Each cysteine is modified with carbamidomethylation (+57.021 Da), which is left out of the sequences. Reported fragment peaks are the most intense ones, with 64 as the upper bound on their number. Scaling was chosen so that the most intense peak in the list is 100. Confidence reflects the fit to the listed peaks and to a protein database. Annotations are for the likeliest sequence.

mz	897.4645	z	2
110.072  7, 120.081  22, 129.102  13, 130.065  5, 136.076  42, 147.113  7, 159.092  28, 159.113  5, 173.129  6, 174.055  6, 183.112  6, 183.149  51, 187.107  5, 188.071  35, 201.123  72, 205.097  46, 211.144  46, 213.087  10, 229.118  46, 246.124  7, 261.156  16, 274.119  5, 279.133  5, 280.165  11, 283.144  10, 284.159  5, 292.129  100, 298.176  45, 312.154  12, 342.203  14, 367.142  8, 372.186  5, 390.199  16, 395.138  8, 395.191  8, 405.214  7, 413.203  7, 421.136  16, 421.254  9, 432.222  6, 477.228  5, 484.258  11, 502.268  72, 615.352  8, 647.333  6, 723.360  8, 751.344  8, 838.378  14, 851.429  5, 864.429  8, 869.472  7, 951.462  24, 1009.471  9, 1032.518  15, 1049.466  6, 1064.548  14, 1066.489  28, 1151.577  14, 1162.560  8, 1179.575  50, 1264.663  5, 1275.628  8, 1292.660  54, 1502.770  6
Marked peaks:
- y1, 205.097
- y2, 292.129
- y3, 405.214
- y4, 502.268
- y5, 615.352
- b2, 229.118
- b3, 342.203
- b9, 1009.471
- b10, 1066.489
- b11, 1179.575
- b12, 1292.660
- y2-H2O, 274.119
- y4-H2O, 484.258
- b10-NH3, 1049.466
- b12-NH3, 1275.628
- a2, 201.123
- a11, 1151.577
- a12, 1264.663
- int. LP-CO, 183.149
- int. LP, 211.144
- int. PLS-H2O, 280.165
- int. PLS, 298.176
- int. HGIL, 421.254
- immonium H, 110.072
- immonium W, 159.092
Top hit: DILSSNNQHGILPLSW (prob. 99%)
Mods: none
Elemental formula: C80H124N22O25
Precursor mass error: +2.0 ppm
Matched intensity: 64%
Protein match: Complement C3 (C3, P01027)
Taxon: Mus musculus

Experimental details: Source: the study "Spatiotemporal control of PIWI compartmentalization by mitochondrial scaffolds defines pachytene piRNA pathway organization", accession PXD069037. Species: Mus musculus. The sample was digested using trypsin. Measured on Q Exactive. The peak lists were processed by MaxQuant, which moves fragments of known charge to their 1+ m/z.